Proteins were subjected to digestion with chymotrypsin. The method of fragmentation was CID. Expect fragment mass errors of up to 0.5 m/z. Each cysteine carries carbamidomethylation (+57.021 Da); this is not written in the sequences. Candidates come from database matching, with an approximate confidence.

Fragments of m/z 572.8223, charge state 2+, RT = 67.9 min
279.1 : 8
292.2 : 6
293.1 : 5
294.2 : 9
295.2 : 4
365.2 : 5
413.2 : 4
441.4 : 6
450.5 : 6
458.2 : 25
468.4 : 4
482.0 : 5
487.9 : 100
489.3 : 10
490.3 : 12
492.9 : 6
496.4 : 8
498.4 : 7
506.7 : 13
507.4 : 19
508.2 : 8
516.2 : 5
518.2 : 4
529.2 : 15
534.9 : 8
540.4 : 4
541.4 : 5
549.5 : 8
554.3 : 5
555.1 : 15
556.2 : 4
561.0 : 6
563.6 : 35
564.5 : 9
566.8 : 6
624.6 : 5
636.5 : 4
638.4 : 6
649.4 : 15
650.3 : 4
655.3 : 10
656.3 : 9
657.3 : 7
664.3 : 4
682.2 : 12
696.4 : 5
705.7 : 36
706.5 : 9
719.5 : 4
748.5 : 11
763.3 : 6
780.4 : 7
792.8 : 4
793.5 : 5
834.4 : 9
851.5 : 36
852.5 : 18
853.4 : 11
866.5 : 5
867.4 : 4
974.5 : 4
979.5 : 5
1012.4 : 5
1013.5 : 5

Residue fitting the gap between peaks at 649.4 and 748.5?
The gap amounts to 99.1; the matching residue is valine (V) at residue mass 99.1.

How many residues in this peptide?
Length: 11 residues.

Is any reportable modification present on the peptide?
The answer is no.

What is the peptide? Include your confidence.
LGPEVANVAKF
Match confidence: firm
Also possible: none

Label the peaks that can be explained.
294.2,y2+
365.2,y3+
487.9,y9++
490.3,b10++
496.4,b5+
507.4,y10-H2O++
563.6,precursor-H2O++
649.4,y6+
650.3,y6+ M+1
664.3,b7-NH3+
748.5,y7+
763.3,b8-NH3+
780.4,b8+
834.4,b9-NH3+
851.5,b9+
852.5,b9+ M+1
974.5,y9+
979.5,b10+
1013.5,y10-H2O+

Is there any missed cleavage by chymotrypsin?
The number of missed sites is 1: after L1.

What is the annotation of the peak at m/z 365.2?
m/z 365.2 is due to y3+, that is, the last 3 residues (AKF), charge 1+.

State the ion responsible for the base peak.
The annotation at m/z 487.9 is y9++, which stands for the last 9 residues (PEVANVAKF), charge 2+.

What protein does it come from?
Polymeric immunoglobulin receptor (PIGR, P01833), residues 259 to 269.